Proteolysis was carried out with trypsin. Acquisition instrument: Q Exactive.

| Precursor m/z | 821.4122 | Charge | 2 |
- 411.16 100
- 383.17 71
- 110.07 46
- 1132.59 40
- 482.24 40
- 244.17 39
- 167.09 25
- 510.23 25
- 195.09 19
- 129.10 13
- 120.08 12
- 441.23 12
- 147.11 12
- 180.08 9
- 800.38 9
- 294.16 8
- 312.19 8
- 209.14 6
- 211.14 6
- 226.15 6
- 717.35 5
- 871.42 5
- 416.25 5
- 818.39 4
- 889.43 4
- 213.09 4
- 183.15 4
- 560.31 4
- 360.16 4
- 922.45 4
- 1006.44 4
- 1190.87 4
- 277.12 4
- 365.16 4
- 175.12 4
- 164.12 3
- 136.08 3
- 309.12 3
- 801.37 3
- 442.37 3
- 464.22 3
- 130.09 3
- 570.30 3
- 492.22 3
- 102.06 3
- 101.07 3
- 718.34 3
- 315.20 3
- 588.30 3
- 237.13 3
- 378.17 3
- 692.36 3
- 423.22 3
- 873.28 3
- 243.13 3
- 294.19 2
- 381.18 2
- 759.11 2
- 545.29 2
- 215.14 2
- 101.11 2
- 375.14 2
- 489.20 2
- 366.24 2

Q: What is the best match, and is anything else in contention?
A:
* SEGHVPLTEFETAPK (99%)

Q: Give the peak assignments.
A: [(411.16, "b4"), (383.17, "a4"), (110.07, "Imm-H"), (1132.59, "y10"), (482.24, "a5"), (244.17, "y2"), (167.09, "int. GH-CO"), (510.23, "b5"), (195.09, "int. GH"), (129.10, "y1-H2O"), (120.08, "Imm-F"), (441.23, "int. PLTE"), (147.11, "y1"), (294.16, "int. GHV"), (312.19, "int. PLT"), (209.14, "int. HV-CO"), (211.14, "int. PL"), (226.15, "y2-H2O"), (717.35, "int. PLTEFE"), (416.25, "y4"), (183.15, "int. PL-CO"), (360.16, "int. TEF-H2O"), (922.45, "y8"), (277.12, "int. EF"), (130.09, "y1-NH3"), (102.06, "Imm-E"), (315.20, "y3"), (588.30, "int. PLTEF"), (237.13, "int. HV"), (378.17, "int. TEF"), (692.36, "y6"), (545.29, "y5"), (215.14, "int. LT"), (101.11, "Imm-K")]

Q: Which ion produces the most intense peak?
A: The peak at m/z 411.16 is b4: the first 4 residues (SEGH), charge 1+.

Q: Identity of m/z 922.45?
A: m/z 922.45 is due to y8, that is, the last 8 residues (TEFETAPK), charge 1+.